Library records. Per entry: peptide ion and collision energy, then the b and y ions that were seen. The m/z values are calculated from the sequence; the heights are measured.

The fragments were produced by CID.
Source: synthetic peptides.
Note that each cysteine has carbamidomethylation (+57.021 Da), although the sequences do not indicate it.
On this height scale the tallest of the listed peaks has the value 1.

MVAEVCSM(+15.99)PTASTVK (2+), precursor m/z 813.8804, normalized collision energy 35
1097.497 = 1.00 = y(10)
703.398 = 0.96 = y(7)
937.466 = 0.44 = y(9)
1196.565 = 0.42 = y(11)
924.362 = 0.37 = b(8)
698.826 = 0.36 = y(13)²⁺
434.261 = 0.19 = y(4)
431.196 = 0.19 = b(4)
530.264 = 0.18 = b(5)
690.295 = 0.18 = b(6)
850.434 = 0.18 = y(8)
1193.500 = 0.14 = b(11)
1325.608 = 0.13 = y(12)
1396.645 = 0.11 = y(13)
598.786 = 0.10 = y(11)²⁺
777.327 = 0.08 = b(7)
505.298 = 0.08 = y(5)
302.153 = 0.07 = b(3)
1280.532 = 0.06 = b(12)
663.307 = 0.06 = y(12)²⁺
1480.648 = 0.06 = b(14)
347.229 = 0.05 = y(3)
1122.463 = 0.05 = b(10)
549.252 = 0.04 = y(10)²⁺
748.360 = 0.04 = y(14)²⁺
1381.580 = 0.02 = b(13)
606.346 = 0.02 = y(6)
1021.415 = 0.01 = b(9)
231.116 = 0.01 = b(2)
246.181 = 0.01 = y(2)
469.237 = 0.01 = y(9)²⁺
352.203 = 0.01 = y(7)²⁺
425.721 = 0.01 = y(8)²⁺
1495.713 = 0.01 = y(14)

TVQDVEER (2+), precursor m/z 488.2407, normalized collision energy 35
775.358 = 1.00 = y(6)
388.183 = 0.65 = y(6)²⁺
647.299 = 0.28 = y(5)
201.123 = 0.27 = b(2)
433.204 = 0.15 = y(3)
329.182 = 0.09 = b(3)
543.277 = 0.06 = b(5)
532.273 = 0.06 = y(4)
304.162 = 0.06 = y(2)
444.209 = 0.05 = b(4)
801.362 = 0.03 = b(7)
175.119 = 0.03 = y(1)
672.320 = 0.03 = b(6)
437.717 = 0.02 = y(7)²⁺
324.153 = 0.01 = y(5)²⁺
874.427 = 0.01 = y(7)

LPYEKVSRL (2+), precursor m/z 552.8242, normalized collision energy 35
496.282 = 1.00 = y(8)²⁺
447.756 = 0.26 = y(7)²⁺
487.277 = 0.16 = b(8)²⁺
474.303 = 0.15 = y(4)
602.398 = 0.13 = y(5)
894.504 = 0.13 = y(7)
731.441 = 0.13 = y(6)
375.235 = 0.06 = y(3)
503.250 = 0.05 = b(4)
631.345 = 0.04 = b(5)
730.413 = 0.03 = b(6)
211.144 = 0.02 = b(2)
374.207 = 0.02 = b(3)
991.557 = 0.02 = y(8)
301.703 = 0.02 = y(5)²⁺
288.203 = 0.01 = y(2)
817.445 = 0.01 = b(7)
366.224 = 0.01 = y(6)²⁺
973.547 = 0.01 = b(8)
316.176 = 0.01 = b(5)²⁺
237.655 = 0.01 = y(4)²⁺

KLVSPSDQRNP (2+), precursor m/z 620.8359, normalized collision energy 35
612.372 = 1.00 = b(6)
514.273 = 0.53 = y(4)
563.304 = 0.51 = b(10)²⁺
813.385 = 0.40 = y(7)
727.398 = 0.38 = b(7)
900.417 = 0.28 = y(8)
999.485 = 0.21 = y(9)
428.232 = 0.20 = b(8)²⁺
428.287 = 0.20 = b(4)
556.788 = 0.19 = y(10)²⁺
1112.569 = 0.17 = y(10)
341.255 = 0.11 = b(3)
506.283 = 0.08 = b(9)²⁺
716.332 = 0.06 = y(6)
230.114 = 0.05 = y(2)
1125.601 = 0.04 = b(10)
629.300 = 0.03 = y(5)
855.457 = 0.03 = b(8)
407.196 = 0.03 = y(7)²⁺
364.203 = 0.03 = b(7)²⁺
386.215 = 0.03 = y(3)
242.186 = 0.03 = b(2)
450.712 = 0.03 = y(8)²⁺
1011.558 = 0.03 = b(9)
315.154 = 0.02 = y(5)²⁺
263.173 = 0.01 = b(5)²⁺

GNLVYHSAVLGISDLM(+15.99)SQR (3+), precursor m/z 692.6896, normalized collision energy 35
852.388 = 1.00 = y(7)
612.840 = 0.87 = b(12)²⁺
843.930 = 0.67 = b(16)²⁺
765.356 = 0.54 = y(6)
765.391 = 0.54 = y(14)²⁺
556.298 = 0.41 = b(11)²⁺
656.356 = 0.38 = b(13)²⁺
770.412 = 0.38 = b(15)²⁺
390.210 = 0.38 = y(3)
537.245 = 0.35 = y(4)
951.475 = 0.31 = b(18)²⁺
650.329 = 0.29 = y(5)
1054.568 = 0.29 = b(10)
1022.494 = 0.26 = y(9)
887.446 = 0.24 = b(17)²⁺
1111.589 = 0.23 = b(11)
527.788 = 0.22 = b(10)²⁺
941.484 = 0.22 = b(9)
713.870 = 0.21 = b(14)²⁺
511.750 = 0.18 = y(9)²⁺
965.472 = 0.18 = y(8)
568.292 = 0.17 = y(10)²⁺
483.240 = 0.14 = y(8)²⁺
426.698 = 0.14 = y(7)²⁺
684.346 = 0.10 = b(6)
846.922 = 0.10 = y(15)²⁺
1224.674 = 0.09 = b(12)
842.416 = 0.09 = b(8)
896.457 = 0.07 = y(16)²⁺
303.178 = 0.06 = y(2)
771.378 = 0.05 = b(7)
653.345 = 0.04 = y(12)²⁺
471.246 = 0.04 = b(9)²⁺
547.287 = 0.04 = b(5)
285.156 = 0.03 = b(3)
1426.733 = 0.03 = b(14)
383.182 = 0.02 = y(6)²⁺
1135.578 = 0.02 = y(10)
325.668 = 0.02 = y(5)²⁺
384.224 = 0.02 = b(4)
386.193 = 0.01 = b(7)²⁺
1311.706 = 0.01 = b(13)
1234.646 = 0.01 = y(11)
421.711 = 0.01 = b(8)²⁺

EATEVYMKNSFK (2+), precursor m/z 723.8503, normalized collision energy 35
917.455 = 1.00 = y(7)
623.810 = 0.58 = y(10)²⁺
1016.523 = 0.38 = y(8)
754.392 = 0.32 = y(6)
495.256 = 0.24 = y(4)
659.329 = 0.20 = y(11)²⁺
1145.566 = 0.13 = y(9)
508.765 = 0.10 = y(8)²⁺
693.309 = 0.08 = b(6)
1246.614 = 0.07 = y(10)
1300.588 = 0.07 = b(11)
573.287 = 0.06 = y(9)²⁺
381.213 = 0.06 = y(3)
530.246 = 0.06 = b(5)
824.349 = 0.05 = b(7)
1153.519 = 0.05 = b(10)
431.177 = 0.05 = b(4)
1066.487 = 0.04 = b(9)
294.181 = 0.04 = y(2)
650.798 = 0.03 = b(11)²⁺
459.231 = 0.03 = y(7)²⁺
577.263 = 0.02 = b(10)²⁺
302.135 = 0.02 = b(3)
952.444 = 0.02 = b(8)
1317.651 = 0.01 = y(11)

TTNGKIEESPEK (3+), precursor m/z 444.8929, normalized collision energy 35
565.788 = 1.00 = y(10)²⁺
203.103 = 0.14 = b(2)
508.767 = 0.11 = y(9)²⁺
616.312 = 0.10 = y(11)²⁺
589.283 = 0.04 = y(5)
460.240 = 0.04 = y(4)
593.783 = 0.03 = b(11)²⁺
416.208 = 0.03 = y(7)²⁺
373.208 = 0.03 = y(3)
480.256 = 0.02 = y(8)²⁺
480.735 = 0.02 = b(9)²⁺
718.325 = 0.02 = y(6)
831.409 = 0.01 = y(7)
437.219 = 0.01 = b(8)²⁺
502.262 = 0.01 = b(5)
615.346 = 0.01 = b(6)
529.262 = 0.01 = b(10)²⁺
359.666 = 0.01 = y(6)²⁺
372.698 = 0.01 = b(7)²⁺
374.167 = 0.01 = b(4)
147.113 = 0.01 = y(1)
317.146 = 0.01 = b(3)
308.177 = 0.01 = b(6)²⁺
230.624 = 0.01 = y(4)²⁺
295.145 = 0.01 = y(5)²⁺
276.155 = 0.01 = y(2)
744.389 = 0.01 = b(7)
187.108 = 0.01 = y(3)²⁺
873.431 = 0.01 = b(8)
960.463 = 0.01 = b(9)
959.504 = 0.01 = y(8)

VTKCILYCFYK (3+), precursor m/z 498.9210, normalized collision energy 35
780.339 = 1.00 = y(5)
698.344 = 0.67 = y(10)²⁺
647.820 = 0.66 = y(9)²⁺
617.275 = 0.36 = y(4)
390.673 = 0.33 = y(5)²⁺
358.212 = 0.23 = b(6)²⁺
602.333 = 0.21 = b(5)
447.215 = 0.16 = y(6)²⁺
715.417 = 0.15 = b(6)
439.744 = 0.09 = b(7)²⁺
457.245 = 0.08 = y(3)
893.423 = 0.08 = y(6)
309.141 = 0.06 = y(4)²⁺
489.249 = 0.05 = b(4)
201.123 = 0.05 = b(2)
583.772 = 0.04 = y(8)²⁺
301.670 = 0.03 = b(5)²⁺
310.176 = 0.03 = y(2)
229.126 = 0.02 = y(3)²⁺
674.825 = 0.02 = b(10)²⁺
878.480 = 0.02 = b(7)
519.759 = 0.01 = b(8)²⁺
147.113 = 0.01 = y(1)
1166.537 = 0.01 = y(8)
1006.507 = 0.01 = y(7)
329.218 = 0.01 = b(3)
245.128 = 0.01 = b(4)²⁺
165.113 = 0.01 = b(3)²⁺
1185.579 = 0.01 = b(9)

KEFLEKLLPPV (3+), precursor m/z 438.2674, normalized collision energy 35
501.305 = 1.00 = b(8)²⁺
549.832 = 0.72 = b(9)²⁺
312.192 = 0.49 = y(3)
598.358 = 0.20 = b(10)²⁺
215.139 = 0.11 = y(2)
647.340 = 0.07 = b(5)
518.297 = 0.02 = b(4)
405.213 = 0.01 = b(3)
388.221 = 0.01 = b(6)²⁺
425.276 = 0.01 = y(4)
444.763 = 0.01 = b(7)²⁺
666.455 = 0.01 = y(6)
398.252 = 0.01 = y(7)²⁺
775.435 = 0.01 = b(6)
324.174 = 0.01 = b(5)²⁺
258.145 = 0.01 = b(2)
538.360 = 0.01 = y(5)
888.519 = 0.01 = b(7)
528.329 = 0.01 = y(9)²⁺
454.794 = 0.01 = y(8)²⁺
795.497 = 0.01 = y(7)
333.731 = 0.01 = y(6)²⁺
259.652 = 0.01 = b(4)²⁺
592.850 = 0.01 = y(10)²⁺
1001.603 = 0.01 = b(8)
203.110 = 0.01 = b(3)²⁺

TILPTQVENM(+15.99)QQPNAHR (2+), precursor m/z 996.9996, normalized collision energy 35
833.392 = 1.00 = y(14)²⁺
889.934 = 0.45 = y(15)²⁺
594.311 = 0.44 = y(5)
1240.549 = 0.15 = y(10)
1111.506 = 0.12 = y(9)
1399.689 = 0.10 = b(12)
1339.617 = 0.09 = y(11)
1665.776 = 0.08 = y(14)
722.369 = 0.08 = y(6)
850.428 = 0.07 = y(7)
1818.880 = 0.05 = b(16)
753.451 = 0.03 = b(7)
1467.676 = 0.02 = y(12)
1271.630 = 0.02 = b(11)
383.215 = 0.02 = y(3)
734.341 = 0.02 = y(12)²⁺
882.493 = 0.02 = b(8)
1681.821 = 0.02 = b(15)
1143.571 = 0.02 = b(10)
1568.723 = 0.02 = y(13)
312.178 = 0.02 = y(2)
784.865 = 0.01 = y(13)²⁺
946.476 = 0.01 = y(16)²⁺
497.258 = 0.01 = y(4)
654.382 = 0.01 = b(6)
1610.784 = 0.01 = b(14)
670.312 = 0.01 = y(11)²⁺
328.223 = 0.01 = b(3)
556.257 = 0.01 = y(9)²⁺
425.276 = 0.01 = b(4)
1778.860 = 0.01 = y(15)
1496.741 = 0.01 = b(13)
620.778 = 0.01 = y(10)²⁺
526.324 = 0.01 = b(5)
499.235 = 0.01 = y(8)²⁺
997.463 = 0.01 = y(8)

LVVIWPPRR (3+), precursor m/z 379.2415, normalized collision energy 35
462.282 = 1.00 = y(7)²⁺
213.160 = 0.22 = b(2)
412.748 = 0.14 = y(6)²⁺
511.817 = 0.06 = y(8)²⁺
356.206 = 0.03 = y(5)²⁺
312.228 = 0.02 = b(3)
263.166 = 0.01 = y(4)²⁺
425.312 = 0.01 = b(4)
525.326 = 0.01 = y(4)
611.392 = 0.01 = b(5)
175.119 = 0.01 = y(1)
166.114 = 0.01 = y(2)²⁺
331.220 = 0.01 = y(2)
428.273 = 0.01 = y(3)
711.405 = 0.01 = y(5)
481.303 = 0.01 = b(8)²⁺

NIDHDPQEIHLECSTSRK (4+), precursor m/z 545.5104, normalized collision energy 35
528.931 = 1.00 = y(13)³⁺
680.338 = 0.31 = y(11)²⁺
692.300 = 0.29 = b(6)
534.572 = 0.26 = b(13)³⁺
559.275 = 0.25 = y(9)²⁺
595.247 = 0.24 = b(5)
491.294 = 0.20 = y(4)
410.880 = 0.19 = y(10)³⁺
615.817 = 0.19 = y(10)²⁺
688.997 = 0.18 = y(17)³⁺
578.326 = 0.13 = y(5)
721.339 = 0.13 = b(12)²⁺
678.310 = 0.13 = b(17)³⁺
490.745 = 0.13 = y(8)²⁺
475.204 = 0.12 = b(8)²⁺
792.894 = 0.11 = y(13)²⁺
496.581 = 0.11 = y(12)³⁺
481.228 = 0.11 = b(12)³⁺
600.276 = 0.10 = b(10)²⁺
850.407 = 0.10 = y(14)²⁺
597.265 = 0.10 = b(15)³⁺
480.220 = 0.09 = b(4)
373.185 = 0.09 = y(9)³⁺
369.682 = 0.09 = y(6)²⁺
567.274 = 0.07 = y(14)³⁺
228.134 = 0.06 = b(2)
390.246 = 0.05 = y(3)
626.276 = 0.05 = b(16)³⁺
801.354 = 0.05 = b(13)²⁺
738.356 = 0.05 = y(6)
949.401 = 0.05 = b(8)
327.499 = 0.04 = y(8)³⁺
438.214 = 0.04 = b(11)³⁺
434.203 = 0.04 = y(7)²⁺
867.399 = 0.03 = y(7)
343.161 = 0.03 = b(3)
563.583 = 0.03 = b(14)³⁺
289.666 = 0.02 = y(5)²⁺
346.654 = 0.02 = b(6)²⁺
820.358 = 0.02 = b(7)
246.150 = 0.02 = y(4)²⁺
303.214 = 0.02 = y(2)
980.483 = 0.01 = y(8)
844.870 = 0.01 = b(14)²⁺
400.520 = 0.01 = b(10)³⁺
298.127 = 0.01 = b(5)²⁺
1062.485 = 0.01 = b(9)
240.614 = 0.01 = b(4)²⁺
918.937 = 0.01 = y(15)²⁺
895.394 = 0.01 = b(15)²⁺
1199.544 = 0.01 = b(10)
1117.542 = 0.01 = y(9)

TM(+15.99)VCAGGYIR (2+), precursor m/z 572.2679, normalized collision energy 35
895.445 = 1.00 = y(8)
796.377 = 0.75 = y(7)
565.309 = 0.41 = y(5)
636.248 = 0.35 = b(6)
636.346 = 0.35 = y(6)
249.090 = 0.29 = b(2)
348.159 = 0.20 = b(3)
508.189 = 0.20 = b(4)
508.288 = 0.20 = y(4)
521.744 = 0.16 = y(9)²⁺
969.417 = 0.09 = b(9)
448.226 = 0.06 = y(8)²⁺
288.203 = 0.06 = y(2)
451.266 = 0.05 = y(3)
856.333 = 0.04 = b(8)
175.119 = 0.03 = y(1)
579.227 = 0.03 = b(5)
693.269 = 0.02 = b(7)
398.692 = 0.01 = y(7)²⁺
283.158 = 0.01 = y(5)²⁺
1042.481 = 0.01 = y(9)